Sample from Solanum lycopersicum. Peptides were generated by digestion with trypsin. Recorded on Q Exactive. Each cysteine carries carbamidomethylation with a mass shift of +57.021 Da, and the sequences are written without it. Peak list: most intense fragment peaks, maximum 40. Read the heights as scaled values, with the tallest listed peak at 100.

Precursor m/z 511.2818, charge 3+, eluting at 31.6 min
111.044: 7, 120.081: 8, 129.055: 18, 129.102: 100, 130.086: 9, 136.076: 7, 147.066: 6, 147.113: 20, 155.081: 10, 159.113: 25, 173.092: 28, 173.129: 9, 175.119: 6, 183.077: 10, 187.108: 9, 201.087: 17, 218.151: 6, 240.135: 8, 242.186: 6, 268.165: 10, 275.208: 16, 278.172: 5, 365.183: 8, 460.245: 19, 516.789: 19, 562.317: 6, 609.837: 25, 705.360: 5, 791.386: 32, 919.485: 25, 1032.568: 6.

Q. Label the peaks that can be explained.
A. 129.102 y1-H2O, 130.086 y1-NH3, 147.113 y1, 159.113 int SV-CO, 173.092 a2, 183.077 b2-H2O, 187.108 int SV, 201.087 b2, 242.186 int IK, 275.208 y2, 460.245 y8++, 516.789 y9++, 562.317 y5, 609.837 y11++, 791.386 y7, 919.485 y8, 1032.568 y9

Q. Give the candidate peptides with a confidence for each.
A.
1) EAISVIKNDSAEKK (almost certain)

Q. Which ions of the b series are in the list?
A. b2.

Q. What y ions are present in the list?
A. y1, y2, y5, y7, y8, y9 and y11.

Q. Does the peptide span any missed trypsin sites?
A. Count: 2. Location: after K7 and K13.

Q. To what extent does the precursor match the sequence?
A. From the calculated m/z, 511.2824, an error of -1.2 ppm follows.